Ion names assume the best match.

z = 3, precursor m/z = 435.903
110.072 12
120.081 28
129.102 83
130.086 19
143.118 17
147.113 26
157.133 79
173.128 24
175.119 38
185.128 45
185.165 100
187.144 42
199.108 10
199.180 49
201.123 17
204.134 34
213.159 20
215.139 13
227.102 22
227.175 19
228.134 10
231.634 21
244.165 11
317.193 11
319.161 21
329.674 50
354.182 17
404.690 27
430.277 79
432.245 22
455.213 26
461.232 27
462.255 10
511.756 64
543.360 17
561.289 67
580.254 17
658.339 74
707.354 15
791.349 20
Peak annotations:
- 157.133: a2
- 561.289: y10^2
- 511.756: y9^2
- 185.128: b2
- 175.119: y1
- 461.232: y8^2
- 404.690: y7^2
- 231.634: y3^2
- 791.349: y7-NH3
Leading candidate: ALVTLSSGDMRR [firm]
Calculated mass: 1304.6871 Da
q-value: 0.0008
Measured neutral mass: 1304.687 Da

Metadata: The sample derives from Homo sapiens. The digesting enzyme was trypsin. For these measurements the instrument was Orbitrap Exploris 240 and fragmentation was done by HCD.